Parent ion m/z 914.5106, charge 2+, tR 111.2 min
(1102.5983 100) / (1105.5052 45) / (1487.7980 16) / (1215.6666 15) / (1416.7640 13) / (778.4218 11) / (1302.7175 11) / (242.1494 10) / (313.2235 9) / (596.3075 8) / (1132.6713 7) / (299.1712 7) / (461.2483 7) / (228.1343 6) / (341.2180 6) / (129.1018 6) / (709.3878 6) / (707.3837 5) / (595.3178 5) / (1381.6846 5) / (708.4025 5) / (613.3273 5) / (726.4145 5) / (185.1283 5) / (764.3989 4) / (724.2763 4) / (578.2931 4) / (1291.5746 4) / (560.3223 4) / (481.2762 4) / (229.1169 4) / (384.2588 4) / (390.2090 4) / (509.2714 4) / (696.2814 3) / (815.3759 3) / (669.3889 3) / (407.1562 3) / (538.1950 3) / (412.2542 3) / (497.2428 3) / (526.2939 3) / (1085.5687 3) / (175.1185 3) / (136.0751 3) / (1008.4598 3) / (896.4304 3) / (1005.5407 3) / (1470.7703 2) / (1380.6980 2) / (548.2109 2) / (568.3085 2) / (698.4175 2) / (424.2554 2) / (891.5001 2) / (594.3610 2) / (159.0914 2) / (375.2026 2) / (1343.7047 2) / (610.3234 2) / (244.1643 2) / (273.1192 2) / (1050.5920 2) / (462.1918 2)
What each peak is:
  175.1185 y1 +R
  390.2090 y3 +SQ
  461.2483 y4 +A
  560.3223 y5 +V
  707.3837 y6 +F
  778.4218 y7 +A
  891.5001 y8 +I
  1005.5407 y9 +N
  1102.5983 y10 +P
  1215.6666 y11 +L
  1302.7175 y12 +S
  1416.7640 y13 +N
  1487.7980 y14 +A
  185.1283 b2 +IA
  242.1494 b3 +G
  341.2180 b4 +V
  412.2542 b5 +A
  526.2939 b6 +N
  613.3273 b7 +S
  726.4145 b8 +L
  1050.5920 b11 +PNI
  1085.5687 y10-NH3
  1470.7703 y14-NH3
  509.2714 b6-NH3
  595.3178 b7-H2O
  596.3075 b7-NH3
  708.4025 b8-H2O
  709.3878 b8-NH3
  313.2235 a4
  384.2588 a5
  698.4175 a8
  228.1343 NI internal
  273.1192 ANS internal
  299.1712 NIA internal
Peptide: IAGVANSLPNIAFVASQR (prob. 99%)
Modifications: none; Calculated mass: 1827.0003 Da; Bond coverage: 15 of 17; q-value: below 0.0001; Measured neutral mass: 1827.007 Da; Stretches of unproven order: I1-A2, S16-Q17
Looks chimeric with: AGYDMWPGPYGEWGSR/2 at m/z 914.89, with b4 407.1562, b5 538.1950, b6 724.2763, y10 1105.5052

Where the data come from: For digestion, trypsin was used. Acquired on Orbitrap Exploris 480 with HCD.